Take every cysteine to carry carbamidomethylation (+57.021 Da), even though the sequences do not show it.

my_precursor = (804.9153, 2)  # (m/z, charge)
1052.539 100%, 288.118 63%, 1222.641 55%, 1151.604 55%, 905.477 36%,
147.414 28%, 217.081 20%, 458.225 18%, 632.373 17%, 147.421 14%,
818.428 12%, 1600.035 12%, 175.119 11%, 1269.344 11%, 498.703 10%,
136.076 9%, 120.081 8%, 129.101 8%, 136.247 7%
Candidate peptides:
- SEAVAVFSADTLN[+0.9840]RK | 85%
- other | 15%
Modified residues: deamidation on N13; Calculated monoisotopic mass: 1607.8155 Da; Mass error: +0.3 ppm; Intensity explained: 80%; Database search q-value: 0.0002; Source protein: Staphylococcal nuclease domain-containing protein 1 (LOC113498757, A0A7E5W287); Species: Trichoplusia ni; Measured neutral mass: 1607.816 Da
Assignments: 120.081 -> imm. F, 129.101 -> y1-H2O, 217.081 -> b2, 288.118 -> b3, 458.225 -> b5, 632.373 -> y5, 818.428 -> y7, 905.477 -> y8, 1052.539 -> y9, 1151.604 -> y10, 1222.641 -> y11

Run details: Species listed for the study: Spodoptera frugiperda and Trichoplusia ni. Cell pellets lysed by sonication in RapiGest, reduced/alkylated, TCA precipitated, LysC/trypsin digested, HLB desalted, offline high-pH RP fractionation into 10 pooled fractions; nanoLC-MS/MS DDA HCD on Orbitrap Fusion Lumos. Sample details: strain: High Five; material: cells; extract: tryptic peptides, high pH reversed-phase prefractionated; method: MaxQuant Andromeda peak list, HCD FTMS. Protein cleavage by trypsin. Charge deconvolution was applied to those fragments whose charge was readable.